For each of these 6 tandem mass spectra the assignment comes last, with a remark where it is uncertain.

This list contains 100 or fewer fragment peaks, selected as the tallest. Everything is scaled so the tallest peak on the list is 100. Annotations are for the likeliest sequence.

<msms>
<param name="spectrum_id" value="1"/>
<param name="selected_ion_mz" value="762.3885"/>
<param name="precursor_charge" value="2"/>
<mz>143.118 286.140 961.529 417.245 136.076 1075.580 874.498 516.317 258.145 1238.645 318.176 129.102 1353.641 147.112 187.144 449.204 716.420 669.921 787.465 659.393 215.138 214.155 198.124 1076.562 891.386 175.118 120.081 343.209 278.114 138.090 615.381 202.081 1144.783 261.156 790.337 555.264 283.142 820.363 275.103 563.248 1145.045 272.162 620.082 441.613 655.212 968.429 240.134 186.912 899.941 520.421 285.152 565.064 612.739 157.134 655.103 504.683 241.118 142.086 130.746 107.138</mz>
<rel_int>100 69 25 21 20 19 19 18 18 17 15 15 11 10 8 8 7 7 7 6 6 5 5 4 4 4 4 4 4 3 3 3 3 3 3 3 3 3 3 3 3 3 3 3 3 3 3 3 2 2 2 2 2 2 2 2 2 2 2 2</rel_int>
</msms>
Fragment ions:
147.112 y1 +K
261.156 y2 +N
318.176 y3 +G
417.245 y4 +V
516.317 y5 +V
615.381 y6 +V
716.420 y7 +T
787.465 y8 +A
874.498 y9 +S
961.529 y10 +S
1075.580 y11 +N
1238.645 y12 +Y
286.140 b2 +(cam)-LD
449.204 b3 +Y
563.248 b4 +N
129.102 y1-H2O
790.337 b7-H2O
891.386 b8-H2O
143.118 a1
258.145 a2
202.081 internal-NS
272.162 internal-ATV
278.114 internal-YN
136.076 Imm-Y
Best hit: (cam)-LDYNSSATVVVGNK
Estimated confidence: tentative
Could also be: LD(cam)YNSSATVVVGNK [doubtful]

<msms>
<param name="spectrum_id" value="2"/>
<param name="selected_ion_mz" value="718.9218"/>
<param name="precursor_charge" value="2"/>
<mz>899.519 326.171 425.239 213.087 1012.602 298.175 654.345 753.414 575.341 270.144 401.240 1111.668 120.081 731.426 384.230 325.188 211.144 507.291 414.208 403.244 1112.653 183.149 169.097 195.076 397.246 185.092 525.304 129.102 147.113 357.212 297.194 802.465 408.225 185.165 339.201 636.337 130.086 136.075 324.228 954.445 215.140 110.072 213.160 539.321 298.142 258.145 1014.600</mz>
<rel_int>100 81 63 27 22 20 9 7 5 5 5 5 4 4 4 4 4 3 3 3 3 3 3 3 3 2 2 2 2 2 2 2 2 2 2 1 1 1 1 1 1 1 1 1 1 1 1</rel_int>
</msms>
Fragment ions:
147.113 y1 +K
575.341 y5
731.426 y7 +GV
802.465 y8 +A
899.519 y9 +P
1012.602 y10 +I
1111.668 y11 +V
213.087 b2 +(fo)-SP
326.171 b3 +I
425.239 b4 +V
129.102 y1-H2O
130.086 y1-NH3
357.212 y3-H2O
195.076 b2-H2O
185.092 a2
298.175 a3
397.246 a4
169.097 internal-PA
183.149 internal-PI-CO
185.165 internal-IV-CO
211.144 internal-PI
213.160 internal-IV
258.145 internal-GVT
325.188 internal-PAGV
339.201 internal-IPAG
525.304 internal-PAGVTV
Best hit: (fo)-SPIVIPAGVTVEVK
Estimated confidence: fairly confident
Modified residues: formylation on the N-terminus; Calculated monoisotopic mass: 1435.8286 Da; Protein: Large ribosomal subunit protein uL6 (rplF, A5FN06); Residues whose order the peaks leave open: S1-P2, G8-V9, T10-V13

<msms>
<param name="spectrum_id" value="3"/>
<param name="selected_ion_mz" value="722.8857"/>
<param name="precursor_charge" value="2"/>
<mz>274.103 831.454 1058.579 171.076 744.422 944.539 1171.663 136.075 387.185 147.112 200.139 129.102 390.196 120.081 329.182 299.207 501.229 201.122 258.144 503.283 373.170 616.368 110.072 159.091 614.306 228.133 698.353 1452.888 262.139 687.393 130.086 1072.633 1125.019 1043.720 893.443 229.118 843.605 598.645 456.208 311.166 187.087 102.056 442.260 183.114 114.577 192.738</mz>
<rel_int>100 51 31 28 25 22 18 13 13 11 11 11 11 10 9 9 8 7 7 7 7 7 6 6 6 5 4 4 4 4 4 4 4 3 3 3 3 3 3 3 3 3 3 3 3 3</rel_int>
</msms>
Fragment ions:
147.112 y1 +K
262.139 y2 +D
390.196 y3 +Q
503.283 y4 +I
616.368 y5 +L
744.422 y7 +GA
831.454 y8 +S
944.539 y9 +L
1058.579 y10 +N
1171.663 y11 +L
274.103 b2 +TD(cam)
387.185 b3 +L
501.229 b4 +N
614.306 b5 +L
129.102 y1-H2O
130.086 y1-NH3
373.170 y3-NH3
183.114 internal-LS-H2O
200.139 internal-LN-CO
201.122 internal-LS
228.133 internal-LN
258.144 internal-LSG
329.182 internal-LSGA
Best hit: TD(cam)LNLSGALIQDK
Estimated confidence: tentative
Could also be: (cam)-TDLNLSGALIQDK [doubtful]

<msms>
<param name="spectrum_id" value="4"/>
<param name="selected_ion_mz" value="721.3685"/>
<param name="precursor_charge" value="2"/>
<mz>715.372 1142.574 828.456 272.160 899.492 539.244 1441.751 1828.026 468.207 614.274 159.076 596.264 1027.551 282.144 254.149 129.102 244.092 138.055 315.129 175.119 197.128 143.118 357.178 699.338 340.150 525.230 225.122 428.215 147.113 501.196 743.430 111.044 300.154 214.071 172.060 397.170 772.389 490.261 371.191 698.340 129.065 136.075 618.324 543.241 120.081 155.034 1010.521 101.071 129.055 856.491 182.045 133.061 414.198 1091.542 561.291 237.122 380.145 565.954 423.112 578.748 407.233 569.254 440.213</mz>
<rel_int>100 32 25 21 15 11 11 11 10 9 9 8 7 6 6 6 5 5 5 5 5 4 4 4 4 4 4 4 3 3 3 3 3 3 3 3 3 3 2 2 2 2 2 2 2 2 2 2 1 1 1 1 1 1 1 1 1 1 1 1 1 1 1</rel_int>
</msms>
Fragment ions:
175.119 y1 +R
490.261 y4 +SVE
618.324 y6 +GA
715.372 y7 +P
828.456 y8 +L
899.492 y9 +A
1027.551 y10 +Q
1142.574 y11 +D
300.154 b2 +E(cam)I
543.241 b4 +DQ
614.274 b5 +A
698.340 y7-NH3
1010.521 y10-NH3
282.144 b2-H2O
397.170 b3-H2O
525.230 b4-H2O
596.264 b5-H2O
159.076 a1
272.160 a2
129.065 internal-GA
244.092 internal-DQ
315.129 internal-DQA
357.178 internal-IDQ
428.215 internal-IDQA
101.071 Imm-Q
Best hit: E(cam)IDQALPGASVER
Estimated confidence: tentative
Could also be: (cam)-EIDQALPGASVER [doubtful]

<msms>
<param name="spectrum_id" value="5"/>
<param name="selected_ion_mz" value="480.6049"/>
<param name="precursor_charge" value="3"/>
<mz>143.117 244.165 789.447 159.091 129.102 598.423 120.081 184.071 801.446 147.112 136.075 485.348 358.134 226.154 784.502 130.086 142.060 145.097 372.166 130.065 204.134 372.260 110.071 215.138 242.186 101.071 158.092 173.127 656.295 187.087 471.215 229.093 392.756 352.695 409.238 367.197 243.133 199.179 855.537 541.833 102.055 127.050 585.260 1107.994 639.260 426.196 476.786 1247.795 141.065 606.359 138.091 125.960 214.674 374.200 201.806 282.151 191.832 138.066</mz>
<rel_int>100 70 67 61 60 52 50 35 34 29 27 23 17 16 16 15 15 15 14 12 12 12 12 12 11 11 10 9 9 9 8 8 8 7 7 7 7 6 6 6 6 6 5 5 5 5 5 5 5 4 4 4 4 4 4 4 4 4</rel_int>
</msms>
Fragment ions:
147.112 y1 +K
244.165 y2 +P
372.260 y3 +K
485.348 y4 +L
598.423 y5 +I
784.502 y6 +W
392.756 y6²⁺
855.537 y7 +A
541.833 y9²⁺ +LN
606.359 y10²⁺ +E
229.093 b2 +(cam)-GN
358.134 b3 +E
471.215 b4 +L
585.260 b5 +N
656.295 b6 +A
129.102 y1-H2O
130.086 y1-NH3
226.154 y2-H2O
476.786 y8-NH3²⁺
372.166 internal-NAW
102.055 Imm-E
159.091 Imm-W
Best hit: (cam)-GNELNAWILKPK
Estimated confidence: leaning

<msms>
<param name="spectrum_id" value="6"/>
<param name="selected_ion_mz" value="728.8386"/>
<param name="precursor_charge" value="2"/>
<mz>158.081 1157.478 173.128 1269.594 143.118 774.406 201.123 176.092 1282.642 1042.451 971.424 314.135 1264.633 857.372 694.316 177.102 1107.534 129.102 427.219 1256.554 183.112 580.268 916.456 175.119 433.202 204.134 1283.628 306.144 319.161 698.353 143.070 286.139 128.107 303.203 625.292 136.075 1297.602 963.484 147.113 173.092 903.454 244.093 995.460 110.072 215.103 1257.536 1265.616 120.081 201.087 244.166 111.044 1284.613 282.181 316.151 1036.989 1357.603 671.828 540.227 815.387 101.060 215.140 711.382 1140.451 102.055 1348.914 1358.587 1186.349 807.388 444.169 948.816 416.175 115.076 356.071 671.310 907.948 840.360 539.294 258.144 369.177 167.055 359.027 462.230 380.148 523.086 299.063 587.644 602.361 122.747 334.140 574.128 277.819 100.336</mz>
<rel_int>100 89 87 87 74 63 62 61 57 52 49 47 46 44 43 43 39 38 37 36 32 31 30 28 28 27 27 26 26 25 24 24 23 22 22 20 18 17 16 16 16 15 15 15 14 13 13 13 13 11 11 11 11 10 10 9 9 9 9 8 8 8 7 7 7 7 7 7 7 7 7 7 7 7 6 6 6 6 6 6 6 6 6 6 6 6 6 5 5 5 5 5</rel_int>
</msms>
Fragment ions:
147.113 y1 +K
319.161 y2 +D(cam)
433.202 y3 +N
580.268 y4 +F
694.316 y5 +N
857.372 y6 +Y
971.424 y7 +N
1042.451 y8 +A
1157.478 y9 +D
1256.554 y10 +V
1357.603 y11 +T
201.123 b2 +VT
129.102 y1-H2O
416.175 y3-NH3
840.360 y6-NH3
1140.451 y9-NH3
183.112 b2-H2O
282.181 b3-H2O
173.128 a2
286.139 internal-VDA
316.151 internal-TVD
120.081 Imm-F
136.075 Imm-Y
Best hit: VTVDANYNFND(cam)K
Estimated confidence: leaning

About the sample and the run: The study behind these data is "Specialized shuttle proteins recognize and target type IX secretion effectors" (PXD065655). The origin of the sample is Flavobacterium johnsoniae. Cleavage enzyme: trypsin. Run on Q Exactive Plus. Processing: isotope clusters collapsed and converted to charge 1; other peaks left as measured.